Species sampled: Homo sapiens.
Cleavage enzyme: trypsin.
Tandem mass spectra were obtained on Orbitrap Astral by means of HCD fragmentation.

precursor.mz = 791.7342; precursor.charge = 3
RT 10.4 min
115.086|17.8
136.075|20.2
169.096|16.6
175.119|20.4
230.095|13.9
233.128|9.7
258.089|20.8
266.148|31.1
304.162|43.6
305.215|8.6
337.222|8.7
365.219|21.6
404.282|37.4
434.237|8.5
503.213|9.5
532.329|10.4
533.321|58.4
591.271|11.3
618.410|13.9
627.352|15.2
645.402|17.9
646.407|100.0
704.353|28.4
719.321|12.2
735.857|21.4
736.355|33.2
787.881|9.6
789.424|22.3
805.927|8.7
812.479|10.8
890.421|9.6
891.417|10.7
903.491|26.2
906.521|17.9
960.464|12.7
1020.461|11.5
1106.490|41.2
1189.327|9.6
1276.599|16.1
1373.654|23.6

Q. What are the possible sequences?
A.
- (+304.21)-VEIPC(+57.02)PPAVSEADLATDER 99%

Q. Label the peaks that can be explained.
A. 646.407 = b3, 533.321 = b2, 304.162 = y2, 1106.490 = y10, 404.282 = b1, 736.355 = y14(2+) M+1, 266.148 = int(PPA), 704.353 = y6, 903.491 = b5, 1373.654 = y13, 365.219 = int(PPAV), 735.857 = y14(2+), 258.089 = int(PC(+57.02)), 175.119 = y1, 169.096 = int(PA), 1276.599 = y12, 230.095 = int(PC(+57.02)-CO), 618.410 = a3, 591.271 = y5, 891.417 = y8 M+1, 890.421 = y8, 503.213 = y4-NH3, 305.215 = intact tag

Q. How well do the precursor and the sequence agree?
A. Theoretical m/z = 791.7358, thus error = -2.0 ppm.

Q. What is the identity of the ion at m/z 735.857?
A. The signal at m/z 735.857 is annotated y14(2+): the last 14 residues (PPAVSEADLATDER), charge 2+.

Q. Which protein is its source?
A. Microtubule-associated protein 2 (MAP2, P11137), residues 1171 to 1189.

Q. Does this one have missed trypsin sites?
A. No missed sites.